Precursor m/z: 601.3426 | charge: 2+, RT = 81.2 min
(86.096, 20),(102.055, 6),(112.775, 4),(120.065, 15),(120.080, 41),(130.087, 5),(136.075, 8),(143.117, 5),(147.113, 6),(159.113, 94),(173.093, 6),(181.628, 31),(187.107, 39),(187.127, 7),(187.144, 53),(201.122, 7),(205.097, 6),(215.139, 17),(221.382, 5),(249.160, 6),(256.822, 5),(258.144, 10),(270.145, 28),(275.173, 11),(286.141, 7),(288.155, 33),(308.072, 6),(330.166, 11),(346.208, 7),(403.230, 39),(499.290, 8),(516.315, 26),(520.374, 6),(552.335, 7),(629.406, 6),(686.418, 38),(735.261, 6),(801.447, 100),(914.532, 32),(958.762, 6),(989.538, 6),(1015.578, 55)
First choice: SVTIDGLLGAQK (confidence 99%)
Elemental formula: C52H92N14O18
Theoretical neutral mass: 1200.6714 Da
Matched intensity: 78%
Bond coverage: 9 of 11
Observed mass: 1200.671 Da
Order not shown by the fragments: S1-V2, G6-L7
Fragment matches: 147.113 = y_1; 275.173 = y_2; 346.208 = y_3; 403.230 = y_4; 516.315 = y_5; 686.418 = y_7; 801.447 = y_8; 914.532 = y_9; 1015.578 = y_10; 187.107 = b_2; 288.155 = b_3; 130.087 = y_1-NH3; 258.144 = y_2-NH3; 499.290 = y_5-NH3; 270.145 = b_3-H2O; 159.113 = a_2; 187.144 = int. TI-CO; 201.122 = int. VT; 215.139 = int. TI; 286.141 = int. IDG; 330.166 = int. TID; 86.096 = imm(L/I)

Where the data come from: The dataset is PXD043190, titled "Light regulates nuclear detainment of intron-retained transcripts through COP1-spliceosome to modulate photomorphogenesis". Organism(s): Arabidopsis thaliana. Sample details: genotype: DCS1 overexpression (YFP tag); treatment: immunoprecipitation bait DCS1 (YFP tag). enzyme=trypsin. Spectra were acquired by HCD fragmentation; the instrument was Orbitrap Fusion.